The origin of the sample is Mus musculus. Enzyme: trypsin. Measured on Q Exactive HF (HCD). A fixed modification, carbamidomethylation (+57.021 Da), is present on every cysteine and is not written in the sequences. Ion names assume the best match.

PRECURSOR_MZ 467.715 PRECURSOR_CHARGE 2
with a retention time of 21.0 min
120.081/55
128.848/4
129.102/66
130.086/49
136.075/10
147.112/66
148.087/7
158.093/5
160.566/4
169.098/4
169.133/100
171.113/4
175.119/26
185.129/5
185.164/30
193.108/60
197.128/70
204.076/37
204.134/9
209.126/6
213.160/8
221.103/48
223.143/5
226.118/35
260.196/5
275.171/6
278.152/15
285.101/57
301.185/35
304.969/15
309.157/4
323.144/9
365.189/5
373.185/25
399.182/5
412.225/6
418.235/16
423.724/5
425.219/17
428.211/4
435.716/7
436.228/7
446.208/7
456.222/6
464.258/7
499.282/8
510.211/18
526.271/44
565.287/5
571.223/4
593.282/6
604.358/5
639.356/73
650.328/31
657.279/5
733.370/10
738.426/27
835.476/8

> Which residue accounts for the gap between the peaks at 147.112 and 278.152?
The residue mass of methionine (M) is 131.040, which matches the gap of 131.040.

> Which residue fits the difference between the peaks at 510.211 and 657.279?
gap=147.068; residue=phenylalanine (F); residue mass=147.068

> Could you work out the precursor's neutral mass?
A neutral mass of 933.415 Da follows from (m/z − 1.00728) × 2.

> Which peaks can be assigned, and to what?
y1 (147.112); y2 (278.152); y3 (425.219); y5 (650.328); y6++ (399.182); b2 (285.101); b4 (510.211); b5 (657.279); y1-H2O (129.102); y1-NH3 (130.086); y6-CH4SO (733.370); b2-CH4SO (221.103); b5-CH4SO (593.282); prec-CH4SO++ (435.716); PQF internal (373.185); immonium F (120.081)

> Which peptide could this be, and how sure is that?
* HM(ox)PQFMK (prob. 0.99)